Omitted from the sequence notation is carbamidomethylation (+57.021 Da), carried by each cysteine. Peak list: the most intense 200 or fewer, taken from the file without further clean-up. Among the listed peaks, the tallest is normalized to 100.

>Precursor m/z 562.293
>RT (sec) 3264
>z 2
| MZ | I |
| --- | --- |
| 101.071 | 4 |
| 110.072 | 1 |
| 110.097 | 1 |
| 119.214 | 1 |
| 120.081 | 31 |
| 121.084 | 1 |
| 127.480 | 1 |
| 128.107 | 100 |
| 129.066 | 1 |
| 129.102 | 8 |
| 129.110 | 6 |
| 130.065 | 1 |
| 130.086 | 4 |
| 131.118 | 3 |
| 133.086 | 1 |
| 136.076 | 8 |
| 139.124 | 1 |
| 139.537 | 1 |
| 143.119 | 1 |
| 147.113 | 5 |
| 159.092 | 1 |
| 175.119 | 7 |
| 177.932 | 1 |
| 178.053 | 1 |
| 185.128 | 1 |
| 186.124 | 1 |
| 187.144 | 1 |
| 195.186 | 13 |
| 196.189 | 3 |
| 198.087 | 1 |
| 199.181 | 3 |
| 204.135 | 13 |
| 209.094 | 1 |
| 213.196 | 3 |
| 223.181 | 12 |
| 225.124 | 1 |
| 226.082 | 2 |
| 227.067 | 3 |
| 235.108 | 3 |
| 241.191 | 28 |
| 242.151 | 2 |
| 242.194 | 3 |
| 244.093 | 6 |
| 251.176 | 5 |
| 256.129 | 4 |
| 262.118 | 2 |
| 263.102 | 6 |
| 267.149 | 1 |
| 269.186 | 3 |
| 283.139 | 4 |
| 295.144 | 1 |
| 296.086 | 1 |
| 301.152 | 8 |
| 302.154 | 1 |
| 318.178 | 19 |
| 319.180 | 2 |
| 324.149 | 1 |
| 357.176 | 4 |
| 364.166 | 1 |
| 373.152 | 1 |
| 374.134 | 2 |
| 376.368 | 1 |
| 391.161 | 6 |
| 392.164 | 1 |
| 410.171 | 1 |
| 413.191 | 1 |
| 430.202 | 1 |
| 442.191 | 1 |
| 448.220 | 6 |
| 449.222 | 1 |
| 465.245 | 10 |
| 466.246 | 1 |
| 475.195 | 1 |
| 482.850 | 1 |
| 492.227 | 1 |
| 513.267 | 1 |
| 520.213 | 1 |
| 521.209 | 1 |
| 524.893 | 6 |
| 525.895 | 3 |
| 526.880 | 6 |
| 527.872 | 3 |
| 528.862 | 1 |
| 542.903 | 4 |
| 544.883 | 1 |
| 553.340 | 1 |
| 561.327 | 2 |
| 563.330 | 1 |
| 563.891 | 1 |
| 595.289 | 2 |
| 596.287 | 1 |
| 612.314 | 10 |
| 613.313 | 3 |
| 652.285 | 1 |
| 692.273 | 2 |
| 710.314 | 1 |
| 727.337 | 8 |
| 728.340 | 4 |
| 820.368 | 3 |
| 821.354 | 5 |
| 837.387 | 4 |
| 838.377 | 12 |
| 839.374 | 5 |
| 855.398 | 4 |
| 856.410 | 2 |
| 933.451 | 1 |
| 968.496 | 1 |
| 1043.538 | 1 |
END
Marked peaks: 147.113 y1 +K, 204.135 y2 +G, 318.178 y3 +N, 465.245 y4 +F, 612.314 y5 +F, 727.337 y6 +D, 855.398 y7 +Q, 968.496 y8 +L, 269.186 b2 +(ac)-LL, 129.102 y1-H2O, 130.086 y1-NH3, 186.124 y2-H2O, 301.152 y3-NH3, 448.220 y4-NH3, 595.289 y5-NH3, 710.314 y6-NH3, 837.387 y7-H2O, 838.377 y7-NH3, 251.176 b2-H2O, 128.107 a1, 241.191 a2, 235.108 DF-CO internal, 242.151 LQ internal, 244.093 QD internal, 262.118 FN internal, 263.102 DF internal, 267.149 FF-CO internal, 295.144 FF internal, 357.176 LQD internal, 391.161 QDF internal, 410.171 DFF internal, 101.071 Q immonium, 120.081 F immonium, 121.084 F immonium+i, 129.110 a1+i, 242.194 a2+i, 302.154 y3-NH3+i, 319.180 y3+i, 392.164 QDF internal+i, 449.222 y4-NH3+i, 466.246 y4+i, 596.287 y5-NH3+i, 613.313 y5+i, 728.340 y6+i, 839.374 y7-NH3+i
Likeliest peptide: (ac)-LLQDFFNGK - high, 99%
PTMs: acetylation on the N-terminus
Chemical formula: C53H78N12O15
Monoisotopic mass: 1122.5710 Da
Bonds covered: 8 of 8
Observed mass: 1122.571 Da
Order not fixed by the main ion series: none

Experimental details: This sample is of Homo sapiens origin. Sample conditions: material: ejaculated spermatozoa. Peptides were produced with trypsin as the protease. Ions fragmented via HCD.